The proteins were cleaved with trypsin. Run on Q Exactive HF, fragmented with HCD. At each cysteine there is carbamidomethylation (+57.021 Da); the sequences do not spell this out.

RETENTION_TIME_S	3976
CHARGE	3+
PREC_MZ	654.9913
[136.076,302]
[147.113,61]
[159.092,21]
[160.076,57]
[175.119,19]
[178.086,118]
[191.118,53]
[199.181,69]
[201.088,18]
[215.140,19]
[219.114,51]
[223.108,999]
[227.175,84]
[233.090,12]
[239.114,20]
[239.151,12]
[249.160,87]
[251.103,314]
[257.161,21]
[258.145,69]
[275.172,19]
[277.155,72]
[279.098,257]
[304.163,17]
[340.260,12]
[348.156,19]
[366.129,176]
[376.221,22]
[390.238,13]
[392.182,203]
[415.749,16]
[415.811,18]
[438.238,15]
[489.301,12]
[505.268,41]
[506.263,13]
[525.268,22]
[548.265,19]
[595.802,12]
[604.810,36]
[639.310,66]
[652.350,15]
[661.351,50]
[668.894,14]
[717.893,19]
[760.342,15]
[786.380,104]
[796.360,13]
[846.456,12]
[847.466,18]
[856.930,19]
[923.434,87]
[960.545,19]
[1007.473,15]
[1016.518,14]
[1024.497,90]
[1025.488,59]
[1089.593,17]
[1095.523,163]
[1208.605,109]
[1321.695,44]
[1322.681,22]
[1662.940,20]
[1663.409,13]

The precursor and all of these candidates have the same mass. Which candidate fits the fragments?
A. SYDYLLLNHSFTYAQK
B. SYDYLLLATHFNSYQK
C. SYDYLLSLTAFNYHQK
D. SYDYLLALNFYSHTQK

Candidate B.

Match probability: 99%
Fragment annotation:
136.08  imm. Y
147.11  y1
199.18  LL-CO internal
223.11  a2
227.18  LL internal
233.09  b2-H2O
239.11  TH internal
249.16  YL-CO internal
251.10  b2
257.16  y2-H2O
258.15  y2-NH3
275.17  y2
277.16  YL internal
279.10  YD internal
340.26  LLL internal
366.13  b3
390.24  YLL internal
392.18  DYL internal
438.24  y3
505.27  DYLL internal
525.27  y4
548.27  y9^2+
595.80  y10-H2O^2+
604.81  y10^2+
639.31  y5
652.35  y11-H2O^2+
661.35  y11^2+
717.89  y12^2+
786.38  y6
856.93  y14^2+
923.43  y7
1007.47  y8-NH3
1024.50  y8
1095.52  y9
1208.61  y10
1321.70  y11
Likely also present: FAELEDLLTQK/2 at m/z 653.85, with b2 219.11, b3 348.16, y3 376.22, y4 489.30, y7 846.46